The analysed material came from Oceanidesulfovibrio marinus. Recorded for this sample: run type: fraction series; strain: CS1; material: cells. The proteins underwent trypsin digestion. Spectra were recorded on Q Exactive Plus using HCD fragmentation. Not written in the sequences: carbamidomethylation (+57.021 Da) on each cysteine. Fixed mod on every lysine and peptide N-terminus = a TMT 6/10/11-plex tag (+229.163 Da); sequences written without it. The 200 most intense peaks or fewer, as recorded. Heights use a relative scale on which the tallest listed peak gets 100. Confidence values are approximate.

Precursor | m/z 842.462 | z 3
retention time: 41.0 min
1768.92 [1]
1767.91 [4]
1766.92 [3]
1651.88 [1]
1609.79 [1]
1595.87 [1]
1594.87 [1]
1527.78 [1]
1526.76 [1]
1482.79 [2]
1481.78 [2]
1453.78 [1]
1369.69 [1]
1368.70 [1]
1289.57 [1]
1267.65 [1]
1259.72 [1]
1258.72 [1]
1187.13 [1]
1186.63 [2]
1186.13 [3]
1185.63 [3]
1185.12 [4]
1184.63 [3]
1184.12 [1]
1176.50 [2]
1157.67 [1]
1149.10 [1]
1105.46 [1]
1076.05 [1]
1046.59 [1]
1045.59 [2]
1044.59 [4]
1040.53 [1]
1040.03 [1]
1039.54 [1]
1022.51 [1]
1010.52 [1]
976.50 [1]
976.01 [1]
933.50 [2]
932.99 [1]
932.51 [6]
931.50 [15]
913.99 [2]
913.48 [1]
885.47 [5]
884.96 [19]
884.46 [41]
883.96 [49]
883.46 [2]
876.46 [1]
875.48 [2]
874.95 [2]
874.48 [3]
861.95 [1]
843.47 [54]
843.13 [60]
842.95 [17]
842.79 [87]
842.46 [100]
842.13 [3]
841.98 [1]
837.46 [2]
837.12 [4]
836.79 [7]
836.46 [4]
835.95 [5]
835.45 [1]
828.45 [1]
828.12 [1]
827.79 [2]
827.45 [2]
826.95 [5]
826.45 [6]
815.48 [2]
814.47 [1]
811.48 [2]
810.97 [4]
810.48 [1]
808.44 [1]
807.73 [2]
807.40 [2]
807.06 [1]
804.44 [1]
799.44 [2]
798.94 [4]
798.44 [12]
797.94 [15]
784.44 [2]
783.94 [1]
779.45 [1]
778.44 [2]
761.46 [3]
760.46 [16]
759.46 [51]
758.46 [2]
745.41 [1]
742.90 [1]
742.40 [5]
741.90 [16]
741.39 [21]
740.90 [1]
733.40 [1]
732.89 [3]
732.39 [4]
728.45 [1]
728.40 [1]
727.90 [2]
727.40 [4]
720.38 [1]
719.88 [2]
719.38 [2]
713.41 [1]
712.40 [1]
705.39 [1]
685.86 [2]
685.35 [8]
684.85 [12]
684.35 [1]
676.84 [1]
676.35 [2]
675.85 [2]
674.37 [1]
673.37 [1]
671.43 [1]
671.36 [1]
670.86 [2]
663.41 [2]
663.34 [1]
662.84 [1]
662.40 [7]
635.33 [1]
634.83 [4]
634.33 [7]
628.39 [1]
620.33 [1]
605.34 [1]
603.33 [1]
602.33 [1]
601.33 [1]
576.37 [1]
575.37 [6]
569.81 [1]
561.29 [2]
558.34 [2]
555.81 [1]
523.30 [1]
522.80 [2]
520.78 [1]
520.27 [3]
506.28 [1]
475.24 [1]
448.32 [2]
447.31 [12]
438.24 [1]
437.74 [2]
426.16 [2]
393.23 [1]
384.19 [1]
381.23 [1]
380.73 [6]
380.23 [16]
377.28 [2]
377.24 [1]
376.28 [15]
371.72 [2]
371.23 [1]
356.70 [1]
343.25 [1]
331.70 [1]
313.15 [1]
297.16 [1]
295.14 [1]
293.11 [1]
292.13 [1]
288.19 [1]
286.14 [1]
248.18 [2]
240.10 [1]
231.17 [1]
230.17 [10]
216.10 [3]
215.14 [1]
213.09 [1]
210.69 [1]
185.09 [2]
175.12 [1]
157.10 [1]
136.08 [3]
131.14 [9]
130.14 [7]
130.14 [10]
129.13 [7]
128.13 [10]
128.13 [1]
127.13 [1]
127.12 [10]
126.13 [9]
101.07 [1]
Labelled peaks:
  376.28 y1
  447.31 y2
  575.37 y3
  288.19 y3(2+)
  662.40 y4
  331.70 y4(2+)
  759.46 y5
  380.23 y5(2+)
  874.48 y6
  437.74 y6(2+)
  931.50 y7
  1044.59 y8
  522.80 y8(2+)
  1157.67 y9
  1258.72 y10
  808.44 y13(2+)
  393.23 b1
  712.40 b3
  356.70 b3(2+)
  1039.54 b6
  520.27 b6(2+)
  569.81 b7(2+)
  1267.65 b8
  634.33 b8(2+)
  1368.70 b9
  684.85 b9(2+)
  1481.78 b10
  741.39 b10(2+)
  1594.87 b11
  797.94 b11(2+)
  1651.88 b12
  826.45 b12(2+)
  1766.92 b13
  883.96 b13(2+)
  976.01 b15(2+)
  558.34 y3-17
  371.23 y5-18(2+)
  371.72 y5-17(2+)
  1022.51 b6-17
  561.29 b7-17(2+)
  675.85 b9-18(2+)
  732.39 b10-18(2+)
  874.95 b13-18(2+)
  1453.78 a10
  842.46 p(3+)
  157.10 int PS-28
  185.09 int PS
  213.09 int DP
  215.14 int TL
  216.10 int SQ
  286.14 int LGD
  295.14 int PSQ-18
  313.15 int PSQ
  384.19 int PSQA
  101.07 Imm-Q
  136.08 Imm-Y
  230.17 intact tag
  126.13 reporter
  127.12 reporter
  127.13 reporter
  128.13 reporter
  128.13 reporter
  129.13 reporter
  130.14 reporter
  130.14 reporter
  131.14 reporter
  231.17 intact tag 13C
  377.28 y1 13C
  380.73 y5(2+) 13C
  381.23 y5(2+) 13C2
  438.24 y6(2+) 13C
  448.32 y2 13C
  520.78 b6(2+) 13C
  523.30 y8(2+) 13C
  576.37 y3 13C
  634.83 b8(2+) 13C
  635.33 b8(2+) 13C2
  663.41 y4 13C
  676.35 b9-18(2+) 13C
  685.35 b9(2+) 13C
  685.86 b9(2+) 13C2
  732.89 b10-18(2+) 13C
  733.40 b10-18(2+) 13C2
  741.90 b10(2+) 13C
  742.40 b10(2+) 13C2
  742.90 b10(2+) 13C3
  760.46 y5 13C
  761.46 y5 13C2
  798.44 b11(2+) 13C
  798.94 b11(2+) 13C2
  799.44 b11(2+) 13C3
  826.95 b12(2+) 13C
  827.45 b12(2+) 13C2
  842.79 p(3+) 13C
  843.13 p(3+) 13C2
  843.47 p(3+) 13C3
  875.48 y6 13C
  884.46 b13(2+) 13C
  884.96 b13(2+) 13C2
  885.47 b13(2+) 13C3
  932.51 y7 13C
  933.50 y7 13C2
  976.50 b15(2+) 13C
  1045.59 y8 13C
  1046.59 y8 13C2
  1259.72 y10 13C
  1369.69 b9 13C
  1482.79 b10 13C
  1595.87 b11 13C
  1767.91 b13 13C
  1768.92 b13 13C2
Plausible peptides: {"YYRPTEVETLLGDPSQAK": 0.99}
Modifications: only the fixed ones
Molecular formula: C108[13C]8H183N25[15N]2O35
Calculated monoisotopic mass: 2524.3579 Da
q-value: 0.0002
Source protein: GDP-mannose 4,6-dehydratase (gmd, A0A6P1ZKI0)